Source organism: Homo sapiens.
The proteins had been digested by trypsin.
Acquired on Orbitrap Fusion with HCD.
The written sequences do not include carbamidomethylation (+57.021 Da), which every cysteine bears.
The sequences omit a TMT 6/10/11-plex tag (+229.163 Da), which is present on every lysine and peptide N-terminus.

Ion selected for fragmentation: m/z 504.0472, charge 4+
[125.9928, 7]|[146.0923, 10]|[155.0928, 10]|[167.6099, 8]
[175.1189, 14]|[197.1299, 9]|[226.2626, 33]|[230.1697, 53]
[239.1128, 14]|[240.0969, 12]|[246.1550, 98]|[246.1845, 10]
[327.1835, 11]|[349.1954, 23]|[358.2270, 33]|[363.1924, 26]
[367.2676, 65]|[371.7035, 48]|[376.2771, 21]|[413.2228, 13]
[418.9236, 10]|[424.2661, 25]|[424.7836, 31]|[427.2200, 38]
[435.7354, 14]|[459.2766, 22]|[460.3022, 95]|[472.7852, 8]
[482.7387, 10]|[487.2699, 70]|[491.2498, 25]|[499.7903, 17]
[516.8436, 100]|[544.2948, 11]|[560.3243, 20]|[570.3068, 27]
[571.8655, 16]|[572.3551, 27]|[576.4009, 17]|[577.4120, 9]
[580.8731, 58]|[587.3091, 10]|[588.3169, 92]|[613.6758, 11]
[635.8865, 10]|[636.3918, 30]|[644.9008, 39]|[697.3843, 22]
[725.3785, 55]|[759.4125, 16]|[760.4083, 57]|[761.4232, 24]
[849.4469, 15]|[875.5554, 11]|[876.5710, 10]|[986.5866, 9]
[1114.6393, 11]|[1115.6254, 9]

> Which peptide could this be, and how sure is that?
QETHQQLADKK
Probability correct: 99%
Not ruled out: none in contention

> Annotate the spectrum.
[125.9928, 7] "unknown"|[146.0923, 10] "unknown"|[155.0928, 10] "unknown"|[167.6099, 8] "unknown"
[175.1189, 14] "unknown"|[197.1299, 9] "unknown"|[226.2626, 33] "unknown"|[230.1697, 53] "whole tag"
[239.1128, 14] "internal TH"|[240.0969, 12] "unknown"|[246.1550, 98] "unknown"|[246.1845, 10] "unknown"
[327.1835, 11] "unknown"|[349.1954, 23] "unknown"|[358.2270, 33] "b1"|[363.1924, 26] "b4(2+)"
[367.2676, 65] "y2(2+)"|[371.7035, 48] "unknown"|[376.2771, 21] "y1"|[413.2228, 13] "unknown"
[418.9236, 10] "unknown"|[424.2661, 25] "unknown"|[424.7836, 31] "y3(2+)"|[427.2200, 38] "b5(2+)"
[435.7354, 14] "unknown"|[459.2766, 22] "a2"|[460.3022, 95] "y4(2+)"|[472.7852, 8] "unknown"
[482.7387, 10] "b6-NH3(2+)"|[487.2699, 70] "b2"|[491.2498, 25] "b6(2+)"|[499.7903, 17] "precursor-NH3(4+)"
[516.8436, 100] "y5(2+)"|[544.2948, 11] "unknown"|[560.3243, 20] "a3"|[570.3068, 27] "b3-H2O"
[571.8655, 16] "y6-H2O(2+)"|[572.3551, 27] "y6-NH3(2+)"|[576.4009, 17] "unknown"|[577.4120, 9] "unknown"
[580.8731, 58] "y6(2+)"|[587.3091, 10] "unknown"|[588.3169, 92] "b3"|[613.6758, 11] "unknown"
[635.8865, 10] "unknown"|[636.3918, 30] "y7-NH3(2+)"|[644.9008, 39] "y7(2+)"|[697.3843, 22] "a4"
[725.3785, 55] "b4"|[759.4125, 16] "unknown"|[760.4083, 57] "unknown"|[761.4232, 24] "unknown"
[849.4469, 15] "unknown"|[875.5554, 11] "unknown"|[876.5710, 10] "unknown"|[986.5866, 9] "unknown"
[1114.6393, 11] "unknown"|[1115.6254, 9] "unknown"

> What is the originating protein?
Small ribosomal subunit protein uS5m (MRPS5, P82675), residues 356 to 366.